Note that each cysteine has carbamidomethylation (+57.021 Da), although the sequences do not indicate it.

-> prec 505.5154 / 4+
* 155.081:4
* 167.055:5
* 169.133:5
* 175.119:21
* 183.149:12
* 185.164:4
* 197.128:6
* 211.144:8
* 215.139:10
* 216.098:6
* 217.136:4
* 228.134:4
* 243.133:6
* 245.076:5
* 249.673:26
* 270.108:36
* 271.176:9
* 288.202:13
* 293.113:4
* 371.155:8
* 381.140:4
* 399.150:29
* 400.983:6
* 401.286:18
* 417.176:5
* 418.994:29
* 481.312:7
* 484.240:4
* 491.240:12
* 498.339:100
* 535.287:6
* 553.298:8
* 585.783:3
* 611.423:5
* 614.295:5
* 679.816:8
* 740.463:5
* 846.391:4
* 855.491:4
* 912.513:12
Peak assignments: y1 = 175.12; y2 = 288.20; y3 = 401.29; y4 = 498.34; y4^2 = 249.67; y5 = 611.42; y6 = 740.46; y7 = 855.49; y8 = 912.51; b2 = 243.13; y2-NH3 = 271.18; y4-NH3 = 481.31; b5-H2O = 553.30; b7-NH3 = 846.39; a2 = 215.14; internal-PG = 155.08; internal-IP-CO = 183.15; internal-IP = 211.14; internal-NT = 216.10; internal-LN = 228.13; internal-DE = 245.08; internal-PGD = 270.11; internal-YE = 293.11; internal-PGDE = 399.15; internal-FPGD = 417.18
Peptide: ELLNTYEFPGDEIPIIR (99%)
Backbone bonds with an ion: 9 of 16; Source protein: Elongation factor Tu (tuf, A3DJ00); Residues: 156-172; Neutral mass: 2018.032 Da; Order taken from the database: E1-L2, L3-P9

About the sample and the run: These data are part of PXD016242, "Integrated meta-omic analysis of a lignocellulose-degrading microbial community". Sample conditions: organism: SEM1b microbial consortium (Ruminiclostridium thermocellum, Coprothermobacter proteolyticus, Methanothermobacter thermautotrophicus and others); material: cells from culture; medium: spruce cellulose medium; time: 18 h. Protein cleavage by trypsin. Mass spectrometer Q Exactive, fragmentation HCD.